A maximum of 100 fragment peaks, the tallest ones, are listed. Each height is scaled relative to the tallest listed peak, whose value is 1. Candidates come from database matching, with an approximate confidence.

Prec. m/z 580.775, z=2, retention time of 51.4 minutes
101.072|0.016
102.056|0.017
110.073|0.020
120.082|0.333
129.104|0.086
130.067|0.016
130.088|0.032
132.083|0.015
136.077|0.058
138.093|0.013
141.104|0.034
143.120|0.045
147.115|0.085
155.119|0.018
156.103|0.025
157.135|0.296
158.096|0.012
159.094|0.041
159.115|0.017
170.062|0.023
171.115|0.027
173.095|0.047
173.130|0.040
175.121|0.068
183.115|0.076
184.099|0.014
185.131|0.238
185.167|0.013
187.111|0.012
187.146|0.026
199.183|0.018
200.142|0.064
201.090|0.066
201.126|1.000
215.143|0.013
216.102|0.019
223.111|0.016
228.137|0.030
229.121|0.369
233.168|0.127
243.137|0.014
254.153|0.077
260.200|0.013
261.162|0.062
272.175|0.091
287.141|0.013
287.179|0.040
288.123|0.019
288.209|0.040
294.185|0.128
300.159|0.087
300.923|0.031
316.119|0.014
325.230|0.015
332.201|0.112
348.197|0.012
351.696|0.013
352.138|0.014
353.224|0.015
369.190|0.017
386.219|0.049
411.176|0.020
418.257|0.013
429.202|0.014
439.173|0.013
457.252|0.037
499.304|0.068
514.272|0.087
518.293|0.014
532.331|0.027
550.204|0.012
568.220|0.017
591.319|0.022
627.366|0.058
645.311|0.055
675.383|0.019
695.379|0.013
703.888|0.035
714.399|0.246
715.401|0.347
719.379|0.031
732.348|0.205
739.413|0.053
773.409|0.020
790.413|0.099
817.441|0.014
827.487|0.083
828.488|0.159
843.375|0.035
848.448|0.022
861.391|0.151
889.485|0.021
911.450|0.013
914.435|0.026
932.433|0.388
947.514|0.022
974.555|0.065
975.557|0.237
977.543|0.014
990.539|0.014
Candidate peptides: {"DLAESMGYFK": "firm, 99%"}
Modifications: none
Chemical formula: C52H77N11O17S
Monoisotopic mass: 1159.5220 Da
Cleavages seen: 8 of 9
Organism: Leuconostoc gelidum
Explained peaks: {"147.12": "y1", "294.19": "y2", "457.25": "y3", "514.27": "y4", "645.31": "y5", "732.35": "y6", "861.39": "y7", "932.43": "y8", "229.12": "b2", "300.16": "b3", "429.20": "b4", "129.10": "y1-18", "130.09": "y1-17", "843.38": "y7-18", "201.13": "a2", "157.14": "LA-28 internal", "173.10": "AE-28 internal", "185.13": "LA internal", "201.09": "AE internal", "288.12": "AES internal", "352.14": "MGY internal", "439.17": "SMGY internal", "102.06": "imm(E)", "120.08": "imm(F)", "136.08": "imm(Y)"}

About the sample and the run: Experimental condition: material: bacterial cells; medium: meat simulation medium; time: exponential growth phase. Cleaved with trypsin. MS instrument: Q Exactive HF-X | fragmentation: HCD.